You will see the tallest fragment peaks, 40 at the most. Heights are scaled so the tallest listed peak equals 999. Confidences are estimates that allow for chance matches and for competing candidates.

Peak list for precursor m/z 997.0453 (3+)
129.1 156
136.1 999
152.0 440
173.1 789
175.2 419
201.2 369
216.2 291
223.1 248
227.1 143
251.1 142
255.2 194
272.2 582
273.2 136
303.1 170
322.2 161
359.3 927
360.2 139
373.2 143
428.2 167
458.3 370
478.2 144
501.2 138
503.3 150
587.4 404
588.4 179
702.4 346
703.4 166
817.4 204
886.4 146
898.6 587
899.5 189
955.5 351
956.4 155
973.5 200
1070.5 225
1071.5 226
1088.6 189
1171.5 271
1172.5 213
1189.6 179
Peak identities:
mz,ion
175.2,y(1) +R
272.2,y(2) +P
359.3,y(3) +S
458.3,y(4) +V
587.4,y(5) +E
702.4,y(6) +D
817.4,y(7) +D
1071.5,y(9) +SS(ph)
201.2,b(2) +SI
503.3,b(5) +SQS
255.2,y(2)-NH3
886.4,y(8)-H3PO4
973.5,y(9)-H3PO4
1088.6,y(10)-H3PO4
1189.6,y(11)-H3PO4
173.1,a(2)
136.1,immonium Y
360.2,y(3) iso1
588.4,y(5) iso1
703.4,y(6) iso1
Best hit: SISQSSTDSYSSAAS(ph)YTDSS(ph)DDEVSPR
Match probability: 0.20
Not ruled out: SISQSSTDSYS(ph)SAASYTDSS(ph)DDEVSPR, 0.15; SISQSSTDSYSS(ph)AASYTDSS(ph)DDEVSPR, 0.15; SISQSSTDSYSSAAS(ph)YTDS(ph)SDDEVSPR, 0.05
The site of the modification is ambiguous.

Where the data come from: The sample derives from Mus musculus. Mass spectrometer: Orbitrap Fusion Lumos. Fragment m/z values are accurate only to about 0.5.